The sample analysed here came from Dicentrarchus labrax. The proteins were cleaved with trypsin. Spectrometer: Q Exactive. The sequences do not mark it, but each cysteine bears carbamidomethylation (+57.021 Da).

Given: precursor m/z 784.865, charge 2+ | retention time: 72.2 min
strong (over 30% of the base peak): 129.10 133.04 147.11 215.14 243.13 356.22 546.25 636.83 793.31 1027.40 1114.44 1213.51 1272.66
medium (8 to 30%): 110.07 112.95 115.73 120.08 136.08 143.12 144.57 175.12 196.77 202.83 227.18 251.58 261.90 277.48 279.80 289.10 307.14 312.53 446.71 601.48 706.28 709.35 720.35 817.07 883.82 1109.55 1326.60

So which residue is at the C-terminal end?
Arginine, R.

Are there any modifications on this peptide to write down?
No.

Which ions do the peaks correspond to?
175.12 = y1 | 546.25 = y4 | 706.28 = y5 | 793.31 = y6 | 1027.40 = y8 | 1114.44 = y9 | 1213.51 = y10 | 1326.60 = y11 | 720.35 = y12++ | 243.13 = b2 | 356.22 = b3 | 215.14 = a2 | 227.18 = int. II | 120.08 = Imm-F | 133.04 = Imm-C(cam)

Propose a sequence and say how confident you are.
EIIVSSFSCPNCR 99%